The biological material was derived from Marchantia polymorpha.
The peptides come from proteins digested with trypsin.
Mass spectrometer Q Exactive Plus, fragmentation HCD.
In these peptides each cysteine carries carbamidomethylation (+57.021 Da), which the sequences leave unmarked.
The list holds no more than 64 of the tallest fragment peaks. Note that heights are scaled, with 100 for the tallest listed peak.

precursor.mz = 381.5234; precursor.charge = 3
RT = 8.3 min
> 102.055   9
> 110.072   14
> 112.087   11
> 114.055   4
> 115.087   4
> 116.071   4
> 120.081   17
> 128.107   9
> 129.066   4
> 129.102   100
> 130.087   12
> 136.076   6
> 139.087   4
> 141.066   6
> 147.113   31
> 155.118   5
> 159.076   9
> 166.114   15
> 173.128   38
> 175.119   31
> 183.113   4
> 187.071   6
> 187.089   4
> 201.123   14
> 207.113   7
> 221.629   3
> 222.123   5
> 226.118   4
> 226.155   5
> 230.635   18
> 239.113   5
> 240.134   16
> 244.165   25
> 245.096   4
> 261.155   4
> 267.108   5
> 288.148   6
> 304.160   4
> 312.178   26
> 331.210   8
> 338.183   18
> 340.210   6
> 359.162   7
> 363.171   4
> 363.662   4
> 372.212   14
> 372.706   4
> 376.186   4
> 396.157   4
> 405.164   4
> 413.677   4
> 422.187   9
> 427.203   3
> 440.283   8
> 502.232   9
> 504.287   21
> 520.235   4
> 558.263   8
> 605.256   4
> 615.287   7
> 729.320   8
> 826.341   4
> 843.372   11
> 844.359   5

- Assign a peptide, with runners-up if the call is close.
  VTVNNSTDHR (99%)

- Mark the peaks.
  110.072 imm H | 112.087 imm R-NH3 | 173.128 a2 | 175.119 y1 | 183.113 b2-H2O | 201.123 b2 | 312.178 y2 | 413.677 y7-NH3²⁺ | 422.187 y7²⁺ | 427.203 y3 | 615.287 y5 | 729.320 y6 | 826.341 y7-NH3 | 843.372 y7